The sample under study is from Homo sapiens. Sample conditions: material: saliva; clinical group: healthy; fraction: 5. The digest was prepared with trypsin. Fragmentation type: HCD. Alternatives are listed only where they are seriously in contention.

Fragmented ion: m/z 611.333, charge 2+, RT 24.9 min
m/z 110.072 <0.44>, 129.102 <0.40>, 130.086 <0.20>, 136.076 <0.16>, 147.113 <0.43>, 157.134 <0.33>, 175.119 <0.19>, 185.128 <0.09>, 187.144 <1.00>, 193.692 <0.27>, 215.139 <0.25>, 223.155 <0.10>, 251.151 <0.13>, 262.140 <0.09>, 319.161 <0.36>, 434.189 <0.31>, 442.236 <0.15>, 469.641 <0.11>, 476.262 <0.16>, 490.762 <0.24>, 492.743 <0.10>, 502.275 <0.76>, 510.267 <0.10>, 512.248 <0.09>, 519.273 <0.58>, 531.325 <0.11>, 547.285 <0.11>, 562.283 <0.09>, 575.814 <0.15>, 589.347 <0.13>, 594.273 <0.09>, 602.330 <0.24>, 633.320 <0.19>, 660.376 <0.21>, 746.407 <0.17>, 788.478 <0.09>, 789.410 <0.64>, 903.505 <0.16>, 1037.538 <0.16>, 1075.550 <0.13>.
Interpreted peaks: y1 +K (147.113), y2 +D (262.140), y3 +G (319.161), y4 +D (434.189), y5 +K (562.283), y6 +A (633.320), y7 +L (746.407), y8(2+) +H (442.236), y9(2+) +P (490.762), y10 +G (1037.538), y10(2+) (519.273), y11(2+) +I (575.814), b2 +AI (185.128), b5 +GPH (476.262), b6 +L (589.347), b8 +AK (788.478), b9 +D (903.505), b11 +GD (1075.550), y1-H2O (129.102), y1-NH3 (130.086), y10-H2O(2+) (510.267), a2 (157.134), parent-H2O(2+) (602.330), HL-CO internal (223.155), HL internal (251.151), immonium H (110.072)
Shortlist:
1. AIGPHLAKDGDK 99%
PTMs: none
Chemical formula: C53H88N16O17
Calculated monoisotopic mass: 1220.6513 Da
Share of listed intensity explained: 58%
Bonds covered: 11 of 11
Taxon: Homo sapiens
Precursor neutral mass: 1220.651 Da